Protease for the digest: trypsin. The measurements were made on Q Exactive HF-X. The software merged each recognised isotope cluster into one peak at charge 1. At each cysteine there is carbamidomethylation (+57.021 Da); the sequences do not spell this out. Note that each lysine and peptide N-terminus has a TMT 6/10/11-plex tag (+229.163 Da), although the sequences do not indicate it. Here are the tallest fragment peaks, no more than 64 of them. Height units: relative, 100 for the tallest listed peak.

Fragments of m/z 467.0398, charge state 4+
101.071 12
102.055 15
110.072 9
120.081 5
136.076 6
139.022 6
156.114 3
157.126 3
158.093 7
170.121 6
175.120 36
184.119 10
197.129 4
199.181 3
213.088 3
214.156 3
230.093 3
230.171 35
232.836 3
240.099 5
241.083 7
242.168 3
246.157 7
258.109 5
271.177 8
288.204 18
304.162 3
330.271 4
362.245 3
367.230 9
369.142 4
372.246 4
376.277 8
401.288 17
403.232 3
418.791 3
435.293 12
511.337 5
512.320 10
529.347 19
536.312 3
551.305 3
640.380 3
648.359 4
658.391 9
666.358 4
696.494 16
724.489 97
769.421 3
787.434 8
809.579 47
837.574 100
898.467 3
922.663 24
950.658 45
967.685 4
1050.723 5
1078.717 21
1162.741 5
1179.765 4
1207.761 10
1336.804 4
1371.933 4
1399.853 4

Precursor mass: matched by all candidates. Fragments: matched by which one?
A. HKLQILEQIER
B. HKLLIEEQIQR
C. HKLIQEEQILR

Candidate C.

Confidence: almost certain, 99%
Marked peaks: 175.120: y1, 288.204: y2, 401.288: y3, 529.347: y4, 658.391: y5, 787.434: y6, 367.230: b1, 184.119: b1++, 724.489: b2, 242.168: b2+++, 837.574: b3, 950.658: b4, 1078.717: b5, 1207.761: b6, 1336.804: b7, 158.093: y1-NH3, 271.177: y2-NH3, 511.337: y4-H2O, 512.320: y4-NH3, 640.380: y5-H2O, 769.421: y6-H2O, 898.467: y7-NH3, 696.494: a2, 809.579: a3, 922.663: a4, 1050.723: a5, 1179.765: a6, 240.099: int QE-H2O, 258.109: int QE, 101.071: imm. Q, 102.055: imm. E, 110.072: imm. H, 230.171: intact tag